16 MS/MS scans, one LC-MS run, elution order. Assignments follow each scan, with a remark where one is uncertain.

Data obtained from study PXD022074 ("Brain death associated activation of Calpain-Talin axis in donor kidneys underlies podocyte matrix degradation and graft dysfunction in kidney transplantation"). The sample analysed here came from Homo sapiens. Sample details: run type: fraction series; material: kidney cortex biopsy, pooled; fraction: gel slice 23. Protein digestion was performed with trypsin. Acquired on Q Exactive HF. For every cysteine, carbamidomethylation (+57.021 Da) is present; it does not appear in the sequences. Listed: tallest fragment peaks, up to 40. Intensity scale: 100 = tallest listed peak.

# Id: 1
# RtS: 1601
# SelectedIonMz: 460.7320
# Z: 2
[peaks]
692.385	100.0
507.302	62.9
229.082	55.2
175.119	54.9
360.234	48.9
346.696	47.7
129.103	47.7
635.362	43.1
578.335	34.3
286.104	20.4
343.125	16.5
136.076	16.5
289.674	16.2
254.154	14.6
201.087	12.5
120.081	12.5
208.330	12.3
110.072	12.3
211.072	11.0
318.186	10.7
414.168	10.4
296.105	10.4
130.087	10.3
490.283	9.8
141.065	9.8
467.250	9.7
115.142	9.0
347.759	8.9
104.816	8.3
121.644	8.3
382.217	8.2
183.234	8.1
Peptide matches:
- (fo)-EAGGAFGKR 0.90
Precursor mass error: -1.9 ppm
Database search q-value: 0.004
What each peak is:
| m/z | ion |
|---|---|
| 120.081 | imm. F |
| 175.119 | y1 |
| 201.087 | a2 |
| 211.072 | b2-H2O |
| 229.082 | b2 |
| 254.154 | y4++ |
| 286.104 | b3 |
| 289.674 | y5++ |
| 318.186 | y6++ |
| 343.125 | b4 |
| 346.696 | y7++ |
| 360.234 | y3 |
| 382.217 | y8++ |
| 414.168 | b5 |
| 490.283 | y4-NH3 |
| 507.302 | y4 |
| 578.335 | y5 |
| 635.362 | y6 |
| 692.385 | y7 |

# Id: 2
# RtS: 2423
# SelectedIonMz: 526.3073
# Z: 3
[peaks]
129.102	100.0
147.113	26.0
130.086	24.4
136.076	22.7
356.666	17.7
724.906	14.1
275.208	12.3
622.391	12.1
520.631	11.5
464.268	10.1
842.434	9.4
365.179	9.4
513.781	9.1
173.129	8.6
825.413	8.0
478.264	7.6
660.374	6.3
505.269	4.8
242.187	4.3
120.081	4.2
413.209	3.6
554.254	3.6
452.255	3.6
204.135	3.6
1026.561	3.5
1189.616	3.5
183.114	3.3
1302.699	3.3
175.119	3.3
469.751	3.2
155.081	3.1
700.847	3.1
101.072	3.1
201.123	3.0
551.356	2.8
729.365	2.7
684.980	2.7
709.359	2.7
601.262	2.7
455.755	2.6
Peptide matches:
- ENKM(ox)PILISKIFK 0.30
What each peak is:
| m/z | ion |
|---|---|
| 120.081 | imm. F |
| 129.102 | y1-H2O |
| 130.086 | y1-NH3 |
| 147.113 | y1 |
| 204.135 | y3++ |
| 356.666 | b6-NH3++ |
| 365.179 | b6++ |
| 413.209 | b7-NH3++ |
| 469.751 | b8-NH3++ |
| 478.264 | b8++ |
| 520.631 | p-NH3+++ |
| 622.391 | y5 |
| 729.365 | b6 |
| 825.413 | b7-NH3 |
| 842.434 | b7 |

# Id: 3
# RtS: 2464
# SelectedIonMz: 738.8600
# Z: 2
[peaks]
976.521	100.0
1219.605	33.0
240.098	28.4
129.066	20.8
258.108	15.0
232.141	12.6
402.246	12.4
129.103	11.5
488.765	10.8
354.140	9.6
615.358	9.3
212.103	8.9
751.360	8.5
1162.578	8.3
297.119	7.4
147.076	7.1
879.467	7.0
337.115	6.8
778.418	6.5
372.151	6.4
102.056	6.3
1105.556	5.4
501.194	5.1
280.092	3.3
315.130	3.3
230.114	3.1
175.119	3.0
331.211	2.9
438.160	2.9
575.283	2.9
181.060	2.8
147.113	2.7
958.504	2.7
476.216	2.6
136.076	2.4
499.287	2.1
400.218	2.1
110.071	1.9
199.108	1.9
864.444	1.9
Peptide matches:
- (ac)-SQGGEPTYNVAVGR 0.75
What each peak is:
| m/z | ion |
|---|---|
| 102.056 | a1 |
| 136.076 | imm. Y |
| 175.119 | y1 |
| 199.108 | int PT |
| 230.114 | a2 |
| 232.141 | y2 |
| 240.098 | b2-H2O |
| 258.108 | b2 |
| 297.119 | b3-H2O |
| 315.130 | b3 |
| 331.211 | y3 |
| 354.140 | b4-H2O |
| 372.151 | b4 |
| 402.246 | y4 |
| 476.216 | int PTYN |
| 488.765 | y9++ |
| 501.194 | b5 |
| 575.283 | int PTYNV |
| 615.358 | y6 |
| 778.418 | y7 |
| 879.467 | y8 |
| 958.504 | y9-H2O |
| 976.521 | y9 |
| 1105.556 | y10 |
| 1162.578 | y11 |
| 1219.605 | y12 |

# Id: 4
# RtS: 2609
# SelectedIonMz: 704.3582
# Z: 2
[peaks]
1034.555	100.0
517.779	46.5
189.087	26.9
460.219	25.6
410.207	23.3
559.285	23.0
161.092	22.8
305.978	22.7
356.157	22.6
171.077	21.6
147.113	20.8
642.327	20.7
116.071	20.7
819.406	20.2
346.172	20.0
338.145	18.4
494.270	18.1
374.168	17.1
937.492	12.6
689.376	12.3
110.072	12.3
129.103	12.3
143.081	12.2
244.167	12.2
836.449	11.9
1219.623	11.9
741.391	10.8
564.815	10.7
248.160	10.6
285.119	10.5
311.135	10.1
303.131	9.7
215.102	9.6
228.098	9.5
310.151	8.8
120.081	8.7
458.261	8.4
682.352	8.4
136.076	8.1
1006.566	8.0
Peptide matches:
- STGGAPTFNVT(fo)VTK 0.85
Precursor mass error: -1.6 ppm
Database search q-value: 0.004
What each peak is:
| m/z | ion |
|---|---|
| 120.081 | imm. F |
| 129.103 | y1-H2O |
| 147.113 | y1 |
| 161.092 | a2 |
| 171.077 | b2-H2O |
| 189.087 | b2 |
| 228.098 | b3-H2O |
| 248.160 | y2 |
| 285.119 | b4-H2O |
| 303.131 | b4 |
| 346.172 | a5 |
| 356.157 | b5-H2O |
| 374.168 | b5 |
| 458.261 | y4-H2O |
| 460.219 | int PTFN |
| 517.779 | y9++ |
| 559.285 | int PTFNV |
| 689.376 | y6 |
| 836.449 | y7 |
| 937.492 | y8 |
| 1034.555 | y9 |
| 1219.623 | y12 |

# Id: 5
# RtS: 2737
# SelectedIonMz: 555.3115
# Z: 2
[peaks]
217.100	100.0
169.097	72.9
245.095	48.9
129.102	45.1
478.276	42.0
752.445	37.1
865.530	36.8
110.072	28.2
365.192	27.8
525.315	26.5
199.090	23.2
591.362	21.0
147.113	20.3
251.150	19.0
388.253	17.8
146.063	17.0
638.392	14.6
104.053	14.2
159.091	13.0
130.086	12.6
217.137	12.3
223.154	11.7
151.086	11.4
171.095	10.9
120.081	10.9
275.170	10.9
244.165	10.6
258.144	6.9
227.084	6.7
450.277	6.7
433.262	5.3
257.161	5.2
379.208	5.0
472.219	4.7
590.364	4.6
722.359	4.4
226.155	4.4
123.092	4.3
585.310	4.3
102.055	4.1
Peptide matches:
- (ac)-AMINLHIQK 0.85
Precursor mass error: +1.9 ppm
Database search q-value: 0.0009
What each peak is:
| m/z | ion |
|---|---|
| 104.053 | imm. M |
| 110.072 | imm. H |
| 129.102 | y1-H2O |
| 130.086 | y1-NH3 |
| 147.113 | y1 |
| 217.100 | a2 |
| 223.154 | int LH-CO |
| 227.084 | b2-H2O |
| 245.095 | b2 |
| 251.150 | int LH |
| 257.161 | y2-H2O |
| 258.144 | y2-NH3 |
| 275.170 | y2 |
| 365.192 | int NLH |
| 379.208 | int HIQ |
| 388.253 | y3 |
| 433.262 | y7++ |
| 472.219 | b4 |
| 478.276 | int INLH |
| 525.315 | y4 |
| 585.310 | b5 |
| 638.392 | y5 |
| 722.359 | b6 |
| 752.445 | y6 |
| 865.530 | y7 |

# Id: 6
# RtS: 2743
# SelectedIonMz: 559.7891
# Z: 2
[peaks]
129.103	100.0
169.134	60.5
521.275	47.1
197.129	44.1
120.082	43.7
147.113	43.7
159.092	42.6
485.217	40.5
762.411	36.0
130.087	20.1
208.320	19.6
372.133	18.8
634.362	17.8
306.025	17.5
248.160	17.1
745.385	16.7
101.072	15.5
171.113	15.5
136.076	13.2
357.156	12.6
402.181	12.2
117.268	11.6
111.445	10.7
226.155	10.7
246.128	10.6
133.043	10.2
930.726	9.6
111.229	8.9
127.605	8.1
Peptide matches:
- (+26)-LGCQICLTK 0.90
Precursor mass error: +1.1 ppm
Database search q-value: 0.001
What each peak is:
| m/z | ion |
|---|---|
| 101.072 | imm. Q |
| 129.103 | y1-H2O |
| 130.087 | y1-NH3 |
| 133.043 | imm. C(cam) |
| 147.113 | y1 |
| 169.134 | a2 |
| 197.129 | b2 |
| 248.160 | y2 |
| 357.156 | b3 |
| 402.181 | int CQI |
| 485.217 | b4 |
| 521.275 | y4 |
| 634.362 | y5 |
| 745.385 | y6-NH3 |
| 762.411 | y6 |

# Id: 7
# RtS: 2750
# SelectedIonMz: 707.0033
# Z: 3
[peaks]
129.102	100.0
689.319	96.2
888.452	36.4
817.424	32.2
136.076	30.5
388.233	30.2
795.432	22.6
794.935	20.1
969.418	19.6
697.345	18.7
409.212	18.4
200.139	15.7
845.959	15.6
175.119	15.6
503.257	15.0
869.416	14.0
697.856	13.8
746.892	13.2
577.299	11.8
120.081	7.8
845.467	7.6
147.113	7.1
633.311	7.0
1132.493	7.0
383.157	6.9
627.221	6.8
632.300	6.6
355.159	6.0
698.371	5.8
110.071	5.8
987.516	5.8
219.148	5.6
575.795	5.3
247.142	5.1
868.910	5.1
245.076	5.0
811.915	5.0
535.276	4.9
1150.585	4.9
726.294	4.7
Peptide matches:
- N(-nh3)GDLDEVKDYVAKGEDVNR 0.70
What each peak is:
| m/z | ion |
|---|---|
| 136.076 | imm. Y |
| 175.119 | y1 |
| 200.139 | int AK |
| 245.076 | int DE |
| 355.159 | a4 |
| 383.157 | b4 |
| 388.233 | y3 |
| 409.212 | y7++ |
| 503.257 | y4 |
| 575.795 | y10++ |
| 627.221 | b6 |
| 632.300 | y5 |
| 633.311 | y11++ |
| 689.319 | y6 |
| 697.345 | y12++ |
| 726.294 | b7 |
| 746.892 | y13++ |
| 817.424 | y7 |
| 888.452 | y8 |
| 969.418 | b9 |
| 987.516 | y9 |
| 1132.493 | b10 |
| 1150.585 | y10 |

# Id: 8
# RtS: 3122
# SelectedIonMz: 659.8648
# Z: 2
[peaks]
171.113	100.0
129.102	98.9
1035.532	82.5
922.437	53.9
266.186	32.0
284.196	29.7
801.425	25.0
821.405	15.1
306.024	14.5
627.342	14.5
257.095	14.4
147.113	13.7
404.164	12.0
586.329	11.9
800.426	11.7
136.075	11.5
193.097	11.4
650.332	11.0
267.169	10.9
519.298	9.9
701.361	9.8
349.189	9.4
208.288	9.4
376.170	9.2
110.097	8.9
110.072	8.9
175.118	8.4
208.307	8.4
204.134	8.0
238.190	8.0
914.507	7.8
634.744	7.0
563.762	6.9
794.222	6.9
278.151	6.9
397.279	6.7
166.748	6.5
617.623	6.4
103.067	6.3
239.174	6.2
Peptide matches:
- (ac)-LKITGNMGLAMK 0.80
- LK(ac)ITGNMGLAMK 0.05
What each peak is, taking the likeliest candidate:
| m/z | ion |
|---|---|
| 129.102 | y1-H2O |
| 147.113 | y1 |
| 266.186 | b2-H2O |
| 267.169 | b2-NH3 |
| 278.151 | y2 |
| 284.196 | b2 |
| 349.189 | y3 |
| 397.279 | b3 |
| 519.298 | y5 |
| 650.332 | y6 |
| 800.426 | b7 |
| 821.405 | y8 |
| 922.437 | y9 |
| 1035.532 | y10 |

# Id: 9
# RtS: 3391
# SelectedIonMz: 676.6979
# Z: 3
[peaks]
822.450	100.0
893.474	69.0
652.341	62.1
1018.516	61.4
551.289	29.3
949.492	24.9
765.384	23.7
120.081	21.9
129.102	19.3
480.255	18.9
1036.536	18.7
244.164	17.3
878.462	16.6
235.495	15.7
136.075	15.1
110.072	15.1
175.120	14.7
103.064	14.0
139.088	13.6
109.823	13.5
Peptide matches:
- (+26)-KAYSTTSIASVAGLTAAAYR 0.30
What each peak is:
| m/z | ion |
|---|---|
| 136.075 | imm. Y |
| 175.120 | y1 |
| 480.255 | y4 |
| 551.289 | y5 |
| 652.341 | y6 |
| 765.384 | b7 |
| 822.450 | y8 |
| 878.462 | b8 |
| 893.474 | y9 |
| 949.492 | b9 |
| 1018.516 | b10-H2O |
| 1036.536 | b10 |

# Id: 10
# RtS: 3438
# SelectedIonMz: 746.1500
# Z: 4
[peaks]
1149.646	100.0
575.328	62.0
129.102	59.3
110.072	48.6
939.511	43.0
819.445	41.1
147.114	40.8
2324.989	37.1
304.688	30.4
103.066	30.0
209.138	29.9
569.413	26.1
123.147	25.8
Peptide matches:
- HPLTQELKECEGIVPVPLAEKLYSTK with an M+2 precursor 0.55
What each peak is:
| m/z | ion |
|---|---|
| 110.072 | imm. H |
| 129.102 | y1-H2O |
| 147.114 | y1 |
| 575.328 | y10++ |
| 819.445 | b7 |
| 939.511 | y8 |
| 1149.646 | y10 |

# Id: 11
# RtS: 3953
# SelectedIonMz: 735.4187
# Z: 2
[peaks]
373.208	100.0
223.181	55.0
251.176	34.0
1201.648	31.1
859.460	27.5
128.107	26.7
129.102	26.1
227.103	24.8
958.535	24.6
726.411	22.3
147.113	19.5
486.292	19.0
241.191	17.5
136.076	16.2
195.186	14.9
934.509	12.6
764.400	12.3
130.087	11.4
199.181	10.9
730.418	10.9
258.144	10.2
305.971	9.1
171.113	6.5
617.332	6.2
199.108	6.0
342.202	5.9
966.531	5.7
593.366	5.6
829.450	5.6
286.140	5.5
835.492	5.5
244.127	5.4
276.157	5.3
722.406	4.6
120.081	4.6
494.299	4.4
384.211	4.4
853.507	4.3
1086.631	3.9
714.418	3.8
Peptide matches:
- (ac)-LLDKVELMLPEK 0.90
Precursor mass error: +1.2 ppm
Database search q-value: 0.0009
What each peak is:
| m/z | ion |
|---|---|
| 128.107 | a1 |
| 129.102 | y1-H2O |
| 130.087 | y1-NH3 |
| 147.113 | y1 |
| 199.108 | int PE-CO |
| 227.103 | int PE |
| 241.191 | a2 |
| 244.127 | int DK |
| 251.176 | b2-H2O |
| 258.144 | y2-H2O |
| 276.157 | y2 |
| 342.202 | int VEL |
| 373.208 | y3 |
| 384.211 | b3 |
| 486.292 | y4 |
| 494.299 | b4-H2O |
| 593.366 | b5-H2O |
| 617.332 | y5 |
| 722.406 | b6-H2O |
| 726.411 | p-H2O++ |
| 730.418 | y6 |
| 835.492 | b7-H2O |
| 853.507 | b7 |
| 859.460 | y7 |
| 958.535 | y8 |
| 966.531 | b8-H2O |
| 1086.631 | y9 |
| 1201.648 | y10 |

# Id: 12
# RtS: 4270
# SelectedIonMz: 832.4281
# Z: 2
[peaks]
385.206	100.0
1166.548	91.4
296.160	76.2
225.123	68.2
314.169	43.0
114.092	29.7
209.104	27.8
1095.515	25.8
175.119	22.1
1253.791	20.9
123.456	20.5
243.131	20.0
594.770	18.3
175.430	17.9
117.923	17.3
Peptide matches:
- (ac)-VTAAIASNIWAAYDR 0.40
What each peak is:
| m/z | ion |
|---|---|
| 114.092 | a1 |
| 175.119 | y1 |
| 225.123 | b2-H2O |
| 243.131 | b2 |
| 296.160 | b3-H2O |
| 314.169 | b3 |
| 385.206 | b4 |
| 1095.515 | y9 |
| 1166.548 | y10 |

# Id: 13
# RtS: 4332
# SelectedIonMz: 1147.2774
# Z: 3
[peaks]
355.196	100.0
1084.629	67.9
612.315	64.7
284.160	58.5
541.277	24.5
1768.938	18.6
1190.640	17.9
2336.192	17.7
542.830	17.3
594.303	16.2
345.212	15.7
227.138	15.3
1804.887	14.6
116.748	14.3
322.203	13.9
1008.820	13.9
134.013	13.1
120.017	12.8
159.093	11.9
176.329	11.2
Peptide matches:
- (ac)-LAGAWASEAYSPQGLKPVVSTEAPPIIFATPTK 0.40
What each peak is:
| m/z | ion |
|---|---|
| 159.093 | imm. W |
| 227.138 | b2 |
| 284.160 | b3 |
| 345.212 | y3 |
| 355.196 | b4 |
| 541.277 | b5 |
| 542.830 | y10++ |
| 594.303 | b6-H2O |
| 612.315 | b6 |
| 1084.629 | y10 |

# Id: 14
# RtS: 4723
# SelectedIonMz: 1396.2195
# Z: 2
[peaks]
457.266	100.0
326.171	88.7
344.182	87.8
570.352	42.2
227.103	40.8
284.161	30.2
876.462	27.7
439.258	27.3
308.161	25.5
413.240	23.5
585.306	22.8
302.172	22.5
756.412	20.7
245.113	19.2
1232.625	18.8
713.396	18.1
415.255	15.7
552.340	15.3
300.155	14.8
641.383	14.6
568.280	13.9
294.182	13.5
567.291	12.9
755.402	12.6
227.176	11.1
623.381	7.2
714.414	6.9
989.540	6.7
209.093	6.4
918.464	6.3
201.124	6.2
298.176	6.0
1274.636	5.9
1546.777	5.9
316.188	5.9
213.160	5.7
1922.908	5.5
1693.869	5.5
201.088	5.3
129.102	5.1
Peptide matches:
- (ac)-TTVLLADINDFNTVNEIYKQYFK 0.90
Precursor mass error: +4.6 ppm
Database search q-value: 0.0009
What each peak is:
| m/z | ion |
|---|---|
| 129.102 | y1-H2O |
| 201.124 | int TV |
| 213.160 | int VL |
| 227.103 | b2-H2O |
| 227.176 | int LL |
| 245.113 | b2 |
| 294.182 | y2 |
| 300.155 | int LAD |
| 316.188 | a3 |
| 326.171 | b3-H2O |
| 344.182 | b3 |
| 413.240 | int LLAD |
| 439.258 | b4-H2O |
| 457.266 | b4 |
| 552.340 | b5-H2O |
| 567.291 | y4-H2O |
| 568.280 | y4-NH3 |
| 570.352 | b5 |
| 585.306 | y4 |
| 623.381 | b6-H2O |
| 641.383 | b6 |
| 713.396 | y5 |
| 756.412 | b7 |
| 876.462 | y6 |
| 989.540 | y7 |
| 1232.625 | y9 |
| 1546.777 | y12 |
| 1693.869 | y13 |
| 1922.908 | y15 |

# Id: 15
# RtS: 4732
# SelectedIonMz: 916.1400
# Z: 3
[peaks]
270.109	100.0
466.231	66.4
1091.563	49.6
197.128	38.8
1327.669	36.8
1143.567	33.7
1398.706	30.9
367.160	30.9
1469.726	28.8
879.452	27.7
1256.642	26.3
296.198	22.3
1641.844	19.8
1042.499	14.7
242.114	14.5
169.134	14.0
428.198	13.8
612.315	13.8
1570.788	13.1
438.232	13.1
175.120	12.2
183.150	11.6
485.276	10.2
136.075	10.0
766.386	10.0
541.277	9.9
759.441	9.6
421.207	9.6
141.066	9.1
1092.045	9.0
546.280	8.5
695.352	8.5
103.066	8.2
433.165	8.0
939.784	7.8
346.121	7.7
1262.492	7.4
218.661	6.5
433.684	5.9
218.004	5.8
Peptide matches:
- (+26)-ENPVVPIGCLATAAALTYGLYSFHR 0.90
Precursor mass error: +1.2 ppm
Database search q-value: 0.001
What each peak is:
| m/z | ion |
|---|---|
| 136.075 | imm. Y |
| 169.134 | int PV-CO |
| 175.120 | y1 |
| 197.128 | int PV |
| 242.114 | a2 |
| 270.109 | b2 |
| 296.198 | int PVV |
| 367.160 | b3 |
| 421.207 | int GLYS |
| 428.198 | int PIGC |
| 438.232 | a4 |
| 466.231 | b4 |
| 541.277 | int PIGCL |
| 546.280 | y4 |
| 612.315 | int PIGCLA |
| 879.452 | y7 |
| 1042.499 | y8 |
| 1091.563 | y20++ |
| 1143.567 | y9 |
| 1256.642 | y10 |
| 1327.669 | y11 |
| 1398.706 | y12 |
| 1469.726 | y13 |
| 1570.788 | y14 |
| 1641.844 | y15 |

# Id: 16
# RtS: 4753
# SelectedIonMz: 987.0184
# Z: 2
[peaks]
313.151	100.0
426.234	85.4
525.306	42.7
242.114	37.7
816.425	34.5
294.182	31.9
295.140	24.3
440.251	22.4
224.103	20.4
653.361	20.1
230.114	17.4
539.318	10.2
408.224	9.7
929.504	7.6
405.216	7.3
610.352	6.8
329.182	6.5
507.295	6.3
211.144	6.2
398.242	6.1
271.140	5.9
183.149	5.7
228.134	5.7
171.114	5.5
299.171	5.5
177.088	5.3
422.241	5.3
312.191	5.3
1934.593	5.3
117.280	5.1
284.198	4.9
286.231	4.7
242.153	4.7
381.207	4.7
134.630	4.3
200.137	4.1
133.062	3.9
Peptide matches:
- (ac)-AQALVQYLEEPLTQVAAS 0.40
What each peak is:
| m/z | ion |
|---|---|
| 171.114 | int VA |
| 177.088 | y2 |
| 183.149 | int PL-CO |
| 211.144 | int PL |
| 224.103 | b2-H2O |
| 228.134 | int VQ |
| 230.114 | y3-H2O |
| 242.114 | b2 |
| 284.198 | int ALV |
| 294.182 | int PLT-H2O |
| 295.140 | b3-H2O |
| 299.171 | int QVA |
| 312.191 | int PLT |
| 313.151 | b3 |
| 329.182 | y4-H2O |
| 398.242 | a4 |
| 405.216 | int QYL |
| 408.224 | b4-H2O |
| 426.234 | b4 |
| 440.251 | int PLTQ |
| 507.295 | b5-H2O |
| 525.306 | b5 |
| 539.318 | int PLTQV |
| 610.352 | int PLTQVA |
| 653.361 | b6 |
| 816.425 | b7 |
| 929.504 | b8 |